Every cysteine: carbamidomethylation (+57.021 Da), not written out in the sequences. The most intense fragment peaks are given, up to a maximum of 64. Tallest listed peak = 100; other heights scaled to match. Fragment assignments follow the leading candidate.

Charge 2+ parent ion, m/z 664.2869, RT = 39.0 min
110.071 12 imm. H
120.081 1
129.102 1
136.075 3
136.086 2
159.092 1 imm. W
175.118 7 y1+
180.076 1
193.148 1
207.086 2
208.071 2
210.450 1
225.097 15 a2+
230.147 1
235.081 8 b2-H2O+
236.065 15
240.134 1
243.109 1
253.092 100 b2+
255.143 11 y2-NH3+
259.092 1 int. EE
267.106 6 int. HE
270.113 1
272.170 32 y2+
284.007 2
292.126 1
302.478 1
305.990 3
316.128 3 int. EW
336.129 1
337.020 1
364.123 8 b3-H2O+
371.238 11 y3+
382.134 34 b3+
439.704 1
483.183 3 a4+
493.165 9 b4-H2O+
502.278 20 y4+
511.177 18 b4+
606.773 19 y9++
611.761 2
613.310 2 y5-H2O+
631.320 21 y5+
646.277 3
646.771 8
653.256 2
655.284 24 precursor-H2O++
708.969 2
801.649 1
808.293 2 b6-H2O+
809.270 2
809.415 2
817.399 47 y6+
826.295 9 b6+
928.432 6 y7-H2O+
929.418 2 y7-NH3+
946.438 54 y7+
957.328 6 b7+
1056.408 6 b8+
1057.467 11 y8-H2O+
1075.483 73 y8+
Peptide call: DHEEWEMVPR
Confidence: confident
PTMs: none | Elemental formula: C57H82N16O19S | Precursor mass error: -5.3 ppm | Intensity explained: 90% | Bonds covered: 9 of 9 | Species: Homo sapiens | Order taken from the database: none

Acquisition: Sample source (organism): Homo sapiens. Precursor fragmentation: HCD.